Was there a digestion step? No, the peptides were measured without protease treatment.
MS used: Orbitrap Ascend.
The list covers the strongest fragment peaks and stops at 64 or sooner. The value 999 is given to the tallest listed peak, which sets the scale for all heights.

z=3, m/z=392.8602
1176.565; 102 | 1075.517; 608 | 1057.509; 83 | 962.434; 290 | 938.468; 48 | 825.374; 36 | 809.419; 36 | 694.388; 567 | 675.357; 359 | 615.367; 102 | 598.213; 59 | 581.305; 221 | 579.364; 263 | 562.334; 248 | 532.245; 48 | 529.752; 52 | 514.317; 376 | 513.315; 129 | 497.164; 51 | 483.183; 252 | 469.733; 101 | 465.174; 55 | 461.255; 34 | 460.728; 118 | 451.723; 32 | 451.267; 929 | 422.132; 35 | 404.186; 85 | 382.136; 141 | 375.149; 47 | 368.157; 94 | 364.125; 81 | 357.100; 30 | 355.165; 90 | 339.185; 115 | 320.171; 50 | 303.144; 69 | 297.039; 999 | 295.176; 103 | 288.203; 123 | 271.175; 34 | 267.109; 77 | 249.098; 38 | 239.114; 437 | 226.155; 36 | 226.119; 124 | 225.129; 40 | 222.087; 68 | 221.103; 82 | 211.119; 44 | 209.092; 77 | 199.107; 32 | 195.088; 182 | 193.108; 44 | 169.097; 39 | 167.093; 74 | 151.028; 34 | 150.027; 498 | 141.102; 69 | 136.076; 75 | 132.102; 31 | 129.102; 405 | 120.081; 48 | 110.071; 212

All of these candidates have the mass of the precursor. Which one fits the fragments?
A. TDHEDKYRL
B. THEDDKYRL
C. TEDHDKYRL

Answer: B
b and y ions matched to peaks: 8 for A, 13 for B and 8 for C.

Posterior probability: 0.99
Fragment matches: 451.267 = y3, 1075.517 = y8, 694.388 = y5, 239.114 = b2, 579.364 = y4, 483.183 = b4, 562.334 = y4-17, 110.071 = imm(H), 382.136 = int(HED), 288.203 = y2, 460.728 = y7-18(2+), 339.185 = y5-17(2+), 1176.565 = prec, 469.733 = y7(2+), 368.157 = b3, 1057.509 = y8-18, 221.103 = b2-18, 364.125 = int(HED-18), 267.109 = int(HE), 136.076 = imm(Y), 598.213 = b5, 465.174 = b4-18, 529.752 = y8-17(2+), 497.164 = int(HEDD), 320.171 = int(YR), 938.468 = y7, 211.119 = a2, 249.098 = int(HE-18), 809.419 = y6, 271.175 = y2-17, 132.102 = y1